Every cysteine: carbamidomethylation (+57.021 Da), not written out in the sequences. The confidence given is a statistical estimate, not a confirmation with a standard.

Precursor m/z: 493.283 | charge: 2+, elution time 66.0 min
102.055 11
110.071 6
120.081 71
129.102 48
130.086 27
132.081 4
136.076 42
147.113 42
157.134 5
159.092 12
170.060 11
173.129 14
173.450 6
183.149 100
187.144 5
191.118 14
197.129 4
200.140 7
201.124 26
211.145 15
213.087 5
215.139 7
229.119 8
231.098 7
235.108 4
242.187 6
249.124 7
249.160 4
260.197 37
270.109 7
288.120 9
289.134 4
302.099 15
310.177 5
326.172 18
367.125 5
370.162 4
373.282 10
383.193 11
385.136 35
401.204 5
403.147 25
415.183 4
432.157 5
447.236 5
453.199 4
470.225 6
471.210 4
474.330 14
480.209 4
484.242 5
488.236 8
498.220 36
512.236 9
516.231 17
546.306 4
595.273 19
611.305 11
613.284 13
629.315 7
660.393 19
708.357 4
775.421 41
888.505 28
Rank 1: PLDGETILK, 0.90; or EEPKELLK, 0.05
Different peptides fit this precursor.
Modified residues: none | Calculated monoisotopic mass: 984.5492 Da | Bonds covered: 8 of 8 | Precursor neutral mass: 984.551 Da | Order not fixed by the main ion series: none
Annotated peaks for the first candidate: 102.055 Imm-E; 129.102 y1-H2O; 130.086 y1-NH3; 147.113 y1; 183.149 a2; 187.144 int. TI-CO; 197.129 int. TI-H2O; 201.124 int. LD-CO; 211.145 b2; 213.087 int. ET-H2O; 215.139 int. TI; 229.119 int. LD; 231.098 int. ET; 242.187 y2-H2O; 260.197 y2; 270.109 int. GET-H2O; 288.120 int. GET; 302.099 int. DGE; 326.172 b3; 373.282 y3; 383.193 b4; 401.204 int. GETI; 403.147 int. DGET; 415.183 int. LDGE; 474.330 y4; 484.242 a5; 512.236 b5; 595.273 b6-H2O; 613.284 b6; 660.393 y6; 708.357 b7-H2O; 775.421 y7; 888.505 y8

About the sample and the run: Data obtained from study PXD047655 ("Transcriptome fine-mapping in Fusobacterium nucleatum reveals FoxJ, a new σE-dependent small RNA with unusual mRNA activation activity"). The sample was sourced from Fusobacterium nucleatum subsp. nucleatum ATCC 23726. Digestion enzyme: trypsin. Fragment spectra were generated by HCD and measured on Orbitrap Fusion.